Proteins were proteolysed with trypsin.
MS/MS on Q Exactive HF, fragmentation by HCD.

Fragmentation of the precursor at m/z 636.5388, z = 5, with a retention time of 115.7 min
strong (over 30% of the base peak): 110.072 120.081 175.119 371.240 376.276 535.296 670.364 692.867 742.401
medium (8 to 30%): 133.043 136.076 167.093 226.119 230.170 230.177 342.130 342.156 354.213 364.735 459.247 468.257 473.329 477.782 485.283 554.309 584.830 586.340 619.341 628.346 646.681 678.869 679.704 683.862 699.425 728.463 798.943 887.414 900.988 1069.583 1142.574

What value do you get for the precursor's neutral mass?
3177.658 Da, where the mass equals 5 times (m/z − 1.00728).

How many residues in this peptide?
Number of residues: 28.

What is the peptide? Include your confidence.
(tmt)-RATVAPEDVSEVIFGHVLAAGC(cam)GQNPVR (0.99)

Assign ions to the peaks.
m/z 110.072: H immonium
m/z 120.081: F immonium
m/z 133.043: C(cam) immonium
m/z 175.119: y1
m/z 230.170: tag ion
m/z 342.130: PED internal
m/z 342.156: FGH internal
m/z 354.213: y3-NH3
m/z 364.735: b5²⁺
m/z 371.240: y3
m/z 468.257: y4-NH3
m/z 477.782: b7²⁺
m/z 485.283: y4
m/z 535.296: b8²⁺
m/z 584.830: b9²⁺
m/z 619.341: b10-H2O²⁺
m/z 628.346: b10²⁺
m/z 646.681: b16³⁺
m/z 670.364: y6
m/z 679.704: b17³⁺
m/z 683.862: b11-H2O²⁺
m/z 692.867: b11²⁺
m/z 728.463: b5
m/z 742.401: b12²⁺
m/z 798.943: b13²⁺
m/z 887.414: y8
m/z 900.988: b15²⁺
m/z 1069.583: b8
m/z 1142.574: y11

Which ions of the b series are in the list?
b5, b7, b8, b9, b10, b11, b12, b13, b15, b16 and b17.

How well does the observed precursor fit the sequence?
Calculated m/z: 636.5384; error: +0.6 ppm.

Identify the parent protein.
Acetyl-CoA acetyltransferase, cytosolic (ACAT2, Q9BWD1), residues 44 to 71.

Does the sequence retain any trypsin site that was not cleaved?
No cut occurred after R1, so the count is 1.